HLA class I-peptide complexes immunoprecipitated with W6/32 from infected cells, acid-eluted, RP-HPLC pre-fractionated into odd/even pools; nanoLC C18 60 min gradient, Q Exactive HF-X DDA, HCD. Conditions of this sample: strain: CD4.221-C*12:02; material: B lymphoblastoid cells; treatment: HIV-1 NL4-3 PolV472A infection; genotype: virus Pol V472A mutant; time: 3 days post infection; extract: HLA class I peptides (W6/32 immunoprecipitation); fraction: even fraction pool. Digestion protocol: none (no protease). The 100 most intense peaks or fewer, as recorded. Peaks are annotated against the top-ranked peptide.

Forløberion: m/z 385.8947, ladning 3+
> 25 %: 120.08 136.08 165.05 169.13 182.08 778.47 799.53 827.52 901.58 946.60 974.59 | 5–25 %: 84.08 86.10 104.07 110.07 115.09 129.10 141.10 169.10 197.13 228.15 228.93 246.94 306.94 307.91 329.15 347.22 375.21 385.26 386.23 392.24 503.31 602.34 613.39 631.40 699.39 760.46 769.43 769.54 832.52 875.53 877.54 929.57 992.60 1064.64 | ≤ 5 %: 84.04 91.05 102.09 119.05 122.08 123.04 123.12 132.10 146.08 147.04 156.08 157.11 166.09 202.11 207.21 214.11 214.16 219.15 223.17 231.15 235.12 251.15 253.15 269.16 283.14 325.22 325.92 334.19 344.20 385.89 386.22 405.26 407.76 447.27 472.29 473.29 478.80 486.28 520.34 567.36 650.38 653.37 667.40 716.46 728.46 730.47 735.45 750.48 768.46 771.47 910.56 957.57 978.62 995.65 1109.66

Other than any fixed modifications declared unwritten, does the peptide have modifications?
No, none.

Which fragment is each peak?
182.08: y1 +Y
329.15: y2 +F
653.37: y5 +KPV
228.15: b2 +RA
375.21: b3 +F
503.31: b4 +K
631.40: b5 +K
728.46: b6 +P
827.52: b7 +V
974.59: b8 +F
486.28: b4-17
613.39: b5-18
405.26: b7-18^2
957.57: b8-17
478.80: b8-18^2
347.22: a3
799.53: a7
946.60: a8
385.89: parent^3
325.22: int KPV
344.20: int PVF
472.29: int KPVF
84.08: K-17 immonium
120.08: F immonium
136.08: Y immonium

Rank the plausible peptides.
1. RAFKKPVFY	near certain, 99%

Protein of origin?
DNA damage-induced apoptosis suppressor protein (DDIAS, Q8IXT1, Homo sapiens), residues 790 to 798.

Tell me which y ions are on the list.
y1, y2 and y5.